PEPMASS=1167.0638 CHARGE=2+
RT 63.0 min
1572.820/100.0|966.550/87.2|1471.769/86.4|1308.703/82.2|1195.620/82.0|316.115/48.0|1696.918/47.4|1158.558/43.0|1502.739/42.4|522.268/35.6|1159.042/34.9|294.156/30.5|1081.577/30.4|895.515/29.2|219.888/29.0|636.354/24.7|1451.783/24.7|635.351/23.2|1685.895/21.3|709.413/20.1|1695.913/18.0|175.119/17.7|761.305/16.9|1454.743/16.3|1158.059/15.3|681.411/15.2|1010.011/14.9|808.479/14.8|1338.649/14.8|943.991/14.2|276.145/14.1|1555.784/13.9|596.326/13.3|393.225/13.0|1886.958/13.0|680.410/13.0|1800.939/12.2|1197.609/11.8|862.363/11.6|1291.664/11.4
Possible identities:
* AEDMSNLTYLNDASVLH[Carbamidomethyl]NLR [moderate]
Assignments:
y1	175.12
b3	316.12
y4	596.33
y5	709.41
y6	808.48
b8	862.36
y7	895.52
y16^2	943.99
y8	966.55
y9	1081.58
parent-18^2	1158.06
parent-17^2	1158.56
y10	1195.62
y11-17	1291.66
y11	1308.70
y12-17	1454.74
y12	1471.77
y13-17	1555.78
y13	1572.82
y14	1685.90
y16	1886.96

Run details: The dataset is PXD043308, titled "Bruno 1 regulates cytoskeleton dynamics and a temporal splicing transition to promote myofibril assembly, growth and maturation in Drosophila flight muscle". The biological source of the sample is Drosophila melanogaster. Sample conditions: material: flight muscle. Digestion protease: trypsin. The instrument in this experiment was Q Exactive HF; ions were fragmented by HCD.